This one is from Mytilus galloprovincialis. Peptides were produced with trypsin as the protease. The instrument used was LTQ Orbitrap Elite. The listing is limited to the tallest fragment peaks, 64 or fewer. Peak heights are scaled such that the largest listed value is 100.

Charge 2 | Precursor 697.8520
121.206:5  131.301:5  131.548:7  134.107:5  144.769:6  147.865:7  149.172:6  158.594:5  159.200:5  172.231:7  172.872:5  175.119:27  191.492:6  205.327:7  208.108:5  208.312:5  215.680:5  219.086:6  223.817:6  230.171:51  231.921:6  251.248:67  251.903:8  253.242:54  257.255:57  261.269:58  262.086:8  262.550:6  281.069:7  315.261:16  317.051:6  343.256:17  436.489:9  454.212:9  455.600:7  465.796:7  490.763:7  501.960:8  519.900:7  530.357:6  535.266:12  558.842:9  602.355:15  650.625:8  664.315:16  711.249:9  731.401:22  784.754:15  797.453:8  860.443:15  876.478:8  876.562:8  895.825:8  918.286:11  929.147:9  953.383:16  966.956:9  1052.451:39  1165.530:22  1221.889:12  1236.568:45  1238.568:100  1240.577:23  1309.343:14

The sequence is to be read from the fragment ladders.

Precursor at m/z 697.8520 and 2+, hence neutral mass 1393.689 Da.

With water plus a proton (19.018) as the starting point, the y ladder from the C-terminus reads:
y1 175.119: +156.101 = R
y(n) 535.266: +360.147 = an unresolved gap
y(n) 664.315: +129.049 = E
y(n) 953.383: +289.068 = a gap consistent with C(+57.02) + E
y(n) 1052.451: +99.068 = V
Spacing between the final y ion and MH+: 342.25 = L/I with the terminal +229.16

b series, reading in from the N-terminus, initial value a proton (1.007):
b1 343.256: +342.249 = L/I with the terminal +229.16
b3 602.355: +259.099 = a gap consistent with C(+57.02) + V, or M + Q
b4 731.401: +129.046 = E
b5 860.443: +129.042 = E

Across the two ladders, b 602.355 to the complement of y 953.383: 160.03 = C(+57.02)

What the steps support is (tmt)-LVC(cam)EE[gap 360.147]R; they leave the rest open. Leu and Ile weigh the same, so both are written L.

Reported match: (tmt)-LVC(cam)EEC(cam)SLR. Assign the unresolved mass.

C(cam)SL weighs 360.147, for the gap of 360.147.
Whole peptide: calculated 1393.690 Da, measured 1393.689.

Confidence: 99%
Fragment annotation: y1 at 175.119 | y4 at 535.266 | y5 at 664.315 | y7 at 953.383 | y8 at 1052.451 | b1 at 343.256 | b3 at 602.355 | b4 at 731.401 | b5 at 860.443 | a1 at 315.261 | tag ion at 230.171